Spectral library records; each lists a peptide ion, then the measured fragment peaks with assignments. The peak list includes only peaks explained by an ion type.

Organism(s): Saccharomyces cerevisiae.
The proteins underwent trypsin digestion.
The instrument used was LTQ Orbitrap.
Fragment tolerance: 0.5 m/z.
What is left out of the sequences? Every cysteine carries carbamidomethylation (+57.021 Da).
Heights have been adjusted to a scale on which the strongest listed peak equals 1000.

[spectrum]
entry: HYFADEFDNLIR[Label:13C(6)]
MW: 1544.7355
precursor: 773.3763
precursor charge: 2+
mass/charge | Abundance | assignment
273.31 | 51 | a2
301.20 | 247 | b2
430.25 | 241 | b3-H2O
504.47 | 52 | y4-NH3
519.30 | 54 | b4
521.48 | 174 | y4
634.32 | 164 | b5
636.46 | 80 | y5
912.65 | 302 | y7
1025.51 | 108 | b8
1027.70 | 195 | y8
1098.76 | 256 | y9
1245.71 | 1000 | y10
1246.63 | 83 | y10 iso1
1408.79 | 127 | y11
Chance of being right: 0.99

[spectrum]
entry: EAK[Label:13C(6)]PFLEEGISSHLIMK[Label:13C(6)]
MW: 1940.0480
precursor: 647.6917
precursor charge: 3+
mass/charge | Abundance | assignment
411.26 | 98 | b7^2+ or y7^2+
467.80 | 36 | y8^2+
496.24 | 90 | y9^2+
604.56 | 134 | b11^2+ or y16^3+
625.25 | 206 | y11^2+
629.32 | 211 | y5-H2O
638.60 | 290 | b12-H2O^2+
674.31 | 58 | b6-H2O
734.50 | 104 | y6
820.44 | 881 | b15-H2O^2+
821.27 | 1000 | y7 or b7
Chance of being right: 0.99

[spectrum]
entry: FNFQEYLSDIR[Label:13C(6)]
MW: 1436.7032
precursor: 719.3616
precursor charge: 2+
mass/charge | Abundance | assignment
262.19 | 253 | b2
515.66 | 112 | y8^2+
537.47 | 205 | b4
588.97 | 339 | y9^2+
609.50 | 583 | y5
646.03 | 372 | y10^2+
649.46 | 194 | b5-NH3
666.34 | 331 | b5
772.44 | 900 | y6
773.45 | 164 | y6 iso1
901.62 | 1000 | y7
902.64 | 249 | y7 iso1
1029.71 | 527 | y8
1030.61 | 188 | y8 iso1
1176.70 | 934 | y9
1177.66 | 271 | y9 iso1
Chance of being right: 0.99

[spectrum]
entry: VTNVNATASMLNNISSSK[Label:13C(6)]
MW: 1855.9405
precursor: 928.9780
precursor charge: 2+
mass/charge | Abundance | assignment
414.29 | 86 | y4 or b4
528.37 | 85 | b5
582.39 | 90 | b6-NH3
599.25 | 100 | b6
665.38 | 94 | y13^2+
682.44 | 107 | b7-H2O
683.42 | 204 | b7-NH3
753.44 | 176 | b8-H2O
754.44 | 230 | b8-NH3
771.42 | 294 | b8
820.12 | 102 | y16-H2O^2+
829.05 | 86 | y16^2+
840.42 | 105 | b9-H2O
858.40 | 85 | b9
868.62 | 478 | y8
869.62 | 94 | y8 iso1
989.44 | 116 | b10
999.64 | 317 | y9
1086.65 | 1000 | y10
1087.68 | 269 | y10 iso1
1157.58 | 517 | y11
1158.68 | 115 | y11 iso1
1258.63 | 524 | y12
1259.70 | 198 | y12 iso1
1329.70 | 204 | y13
1330.67 | 96 | b13
1443.72 | 390 | y14
1444.77 | 143 | y14 iso1
Chance of being right: 0.99